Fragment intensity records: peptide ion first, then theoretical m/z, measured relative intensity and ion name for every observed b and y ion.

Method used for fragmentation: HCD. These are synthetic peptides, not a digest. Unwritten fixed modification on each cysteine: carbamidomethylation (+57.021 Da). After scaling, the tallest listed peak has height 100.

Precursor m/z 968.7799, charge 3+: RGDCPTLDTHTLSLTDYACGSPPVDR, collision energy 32
175.119 60 y_1
195.111 6 y_3(2+)
290.146 9 y_2
329.157 29 b_3
489.187 7 b_4
508.727 6 b_9(2+)
577.256 43 b_10(2+)
583.320 54 y_5
618.769 93 y_11(2+)
627.780 76 b_11(2+)
684.322 17 b_12(2+)
687.288 7 b_6
727.373 31 y_7
727.838 39 b_13(2+)
784.380 9 b_14(2+)
800.372 8 b_7
825.893 15 y_15(2+)
834.904 9 b_15(2+)
887.404 37 y_8
892.418 40 b_16(2+)
915.399 100 b_8
958.441 40 y_9
973.949 12 b_17(2+)
995.470 6 y_18(2+)
1016.447 49 b_9
1121.504 42 y_10
1153.505 14 b_10
1236.531 34 y_11
1337.579 51 y_12
1450.663 22 y_13
1537.695 32 y_14
1650.779 11 y_15
1751.827 7 y_16

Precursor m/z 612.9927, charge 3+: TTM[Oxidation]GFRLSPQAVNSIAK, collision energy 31
147.113 24 y_1
203.103 40 b_2
218.150 28 y_2
316.192 2 y_6(2+)
331.234 5 y_3
350.138 3 b_3
355.668 4 b_6(2+)
412.210 5 b_7(2+)
418.266 9 y_4
464.267 52 y_9(2+)
504.253 5 b_9(2+)
507.783 2 y_10(2+)
532.309 22 y_5
568.282 5 b_10(2+)
603.800 8 b_11(2+)
631.377 24 y_6
642.375 6 y_12(2+)
653.335 5 b_12(2+)
702.414 44 y_7
710.356 3 b_13(2+)
715.909 8 y_13(2+)
744.420 87 y_14(2+)
753.872 2 b_14(2+)
810.414 3 b_15(2+)
817.938 100 y_15(2+)
823.413 4 b_7
830.473 12 y_8
868.462 9 y_16(2+)
910.445 21 b_8
927.526 22 y_9
1014.558 3 y_10
1135.556 1 b_10
1305.662 2 b_12

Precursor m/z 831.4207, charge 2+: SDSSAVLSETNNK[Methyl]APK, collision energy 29
244.166 39 y_2
290.098 3 b_3
315.203 5 y_3
448.167 28 b_5
457.313 3 y_4
547.236 31 b_6
558.306 13 y_10(2+)
607.841 21 y_11(2+)
643.359 11 y_12(2+)
660.320 6 b_7
685.399 4 y_6
686.875 17 y_13(2+)
730.391 54 y_14(2+)
786.447 23 y_7
915.489 22 y_8
1002.521 97 y_9
1115.605 100 y_10
1205.528 4 b_12
1214.674 30 y_11
1285.711 9 y_12
1418.676 37 b_14

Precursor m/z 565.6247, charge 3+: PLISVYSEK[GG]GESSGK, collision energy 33
147.113 10 y_1
204.134 17 y_2
211.144 70 b_2
291.166 15 y_3
324.228 18 b_3
378.198 29 y_4
403.704 13 y_7(2+)
411.260 17 b_4
468.225 3 y_8(2+)
507.241 11 y_5
510.329 13 b_5
511.741 8 y_9(2+)
564.262 100 y_6
566.306 13 b_9(2+)
593.273 12 y_10(2+)
642.807 3 y_11(2+)
673.392 6 b_6
686.323 16 y_12(2+)
742.865 8 y_13(2+)
760.424 3 b_7
799.407 1 y_14(2+)
806.400 29 y_7
889.467 4 b_8
935.443 11 y_8
1022.475 30 y_9
1185.538 17 y_10
1284.607 3 y_11
1371.639 5 y_12